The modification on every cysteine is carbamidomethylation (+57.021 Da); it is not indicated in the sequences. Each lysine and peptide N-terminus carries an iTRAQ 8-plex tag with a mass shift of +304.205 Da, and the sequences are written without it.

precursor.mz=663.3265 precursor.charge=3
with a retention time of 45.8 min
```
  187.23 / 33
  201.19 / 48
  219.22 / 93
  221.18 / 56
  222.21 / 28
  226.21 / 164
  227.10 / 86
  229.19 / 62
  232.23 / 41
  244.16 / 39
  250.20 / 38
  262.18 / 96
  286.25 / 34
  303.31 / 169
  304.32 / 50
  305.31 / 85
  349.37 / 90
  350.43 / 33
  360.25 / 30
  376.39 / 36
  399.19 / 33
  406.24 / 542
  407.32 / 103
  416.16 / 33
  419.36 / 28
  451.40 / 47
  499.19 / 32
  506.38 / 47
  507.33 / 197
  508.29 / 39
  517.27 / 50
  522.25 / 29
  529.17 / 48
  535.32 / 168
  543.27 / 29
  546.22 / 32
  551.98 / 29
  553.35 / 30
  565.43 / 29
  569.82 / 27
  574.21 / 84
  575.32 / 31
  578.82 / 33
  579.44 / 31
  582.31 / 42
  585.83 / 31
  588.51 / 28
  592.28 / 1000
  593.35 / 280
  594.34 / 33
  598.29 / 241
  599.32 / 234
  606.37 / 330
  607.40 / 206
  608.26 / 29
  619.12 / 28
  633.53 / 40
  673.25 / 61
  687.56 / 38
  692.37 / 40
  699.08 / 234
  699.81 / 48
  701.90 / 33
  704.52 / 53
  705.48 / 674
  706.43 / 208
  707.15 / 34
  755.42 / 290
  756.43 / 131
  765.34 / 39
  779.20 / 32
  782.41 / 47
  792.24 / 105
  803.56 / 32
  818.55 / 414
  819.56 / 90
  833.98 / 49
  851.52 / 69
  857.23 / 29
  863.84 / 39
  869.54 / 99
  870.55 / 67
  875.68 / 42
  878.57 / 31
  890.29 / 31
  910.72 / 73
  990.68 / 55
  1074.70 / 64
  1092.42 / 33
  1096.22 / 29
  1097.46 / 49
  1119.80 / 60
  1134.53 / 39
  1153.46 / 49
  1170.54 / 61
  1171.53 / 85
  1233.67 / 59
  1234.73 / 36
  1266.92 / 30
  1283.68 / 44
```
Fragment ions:
| m/z | ion |
|---|---|
| 262.18 | y2 +SR |
| 349.37 | y3 +S |
| 406.24 | y4 +G |
| 535.32 | y5 +E |
| 592.28 | y6 +G |
| 755.42 | y7 +Y |
| 869.54 | y8 +N |
| 1170.54 | y11 +GDE |
| 585.83 | y11^2 |
| 1283.68 | y12 +I |
| 507.33 | b1 +W(+15.99) |
| 606.37 | b2 +V |
| 705.48 | b3 +V |
| 818.55 | b4 +I |
| 875.68 | b5 +G |
| 990.68 | b6 +D |
| 1233.67 | b8 +EN |
| 699.08 | b9^2 +Y |
| 792.24 | b11^2 +GE |
| 244.16 | y2-H2O |
| 517.27 | y5-H2O |
| 574.21 | y6-H2O |
| 407.32 | y4+i |
| 508.29 | b1+i |
| 593.35 | y6+i |
| 706.43 | b3+i |
| 756.43 | y7+i |
| 819.56 | b4+i |
| 870.55 | y8+i |
| 1234.73 | b8+i |
Top candidate: W(+15.99)VVIGDENYGEGSSR - probable
Formula: C79[13C]7H130N23[15N]O30 | Theoretical neutral mass: 1986.9590 Da | Cleavages seen: 13 of 14 | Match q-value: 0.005 | Protein: Aconitate hydratase, mitochondrial (Aco2, Q9ER34)

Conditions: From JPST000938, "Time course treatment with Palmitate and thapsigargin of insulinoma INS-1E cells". The sample was prepared from Rattus rattus. Recorded for this sample: material: INS-1E insulinoma cells; strain: INS-1E. Proteolytic enzyme: trypsin. Tandem mass spectra were obtained on LTQ Orbitrap Velos by means of CID fragmentation. Fragment m/z values are accurate only to about 0.5.